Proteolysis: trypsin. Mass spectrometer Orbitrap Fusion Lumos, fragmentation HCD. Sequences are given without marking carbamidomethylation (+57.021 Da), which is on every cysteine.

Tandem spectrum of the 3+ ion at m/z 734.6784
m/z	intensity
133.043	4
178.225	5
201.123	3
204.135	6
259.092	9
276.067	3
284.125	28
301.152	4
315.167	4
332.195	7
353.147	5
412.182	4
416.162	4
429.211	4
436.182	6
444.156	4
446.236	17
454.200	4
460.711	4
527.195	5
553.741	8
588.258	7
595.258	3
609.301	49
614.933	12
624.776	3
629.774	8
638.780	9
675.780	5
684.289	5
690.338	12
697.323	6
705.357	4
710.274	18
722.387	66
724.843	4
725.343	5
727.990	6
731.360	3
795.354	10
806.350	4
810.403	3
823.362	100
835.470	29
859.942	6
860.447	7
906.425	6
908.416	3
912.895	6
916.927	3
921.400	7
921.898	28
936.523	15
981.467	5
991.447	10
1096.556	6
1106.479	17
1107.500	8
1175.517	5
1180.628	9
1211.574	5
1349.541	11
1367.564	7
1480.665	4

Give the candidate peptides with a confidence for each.
NVEHDDIPADCTIIYNQGK - 99%

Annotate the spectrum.
imm. C(cam) = 133.043; y(2) = 204.135; internal-DC = 276.067; internal-PAD = 284.125; a(3) = 315.167; y(3) = 332.195; b(7)++ = 412.182; y(4)-NH3 = 429.211; internal-PADC = 444.156; y(4) = 446.236; b(8)++ = 460.711; b(10)++ = 553.741; b(5) = 595.258; y(5) = 609.301; b(12)-NH3++ = 675.780; b(12)++ = 684.289; y(12)++ = 690.338; y(6)-NH3 = 705.357; b(6) = 710.274; y(6) = 722.387; b(7) = 823.362; y(7) = 835.470; y(8) = 936.523; b(9) = 991.447; y(9) = 1096.556; b(10) = 1106.479; y(10) = 1211.574; b(12)-H2O = 1349.541; b(12) = 1367.564; b(13) = 1480.665

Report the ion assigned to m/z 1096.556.
m/z 1096.556 represents y(9), namely the last 9 residues (CTIIYNQGK), charge 1+.

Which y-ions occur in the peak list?
y2, y3, y4, y5, y6, y7, y8, y9, y10 and y12.

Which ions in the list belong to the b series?
b5, b6, b7, b8, b9, b10, b12 and b13.

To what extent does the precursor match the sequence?
The theoretical value, m/z 734.6759, yields a relative error of +3.4 ppm.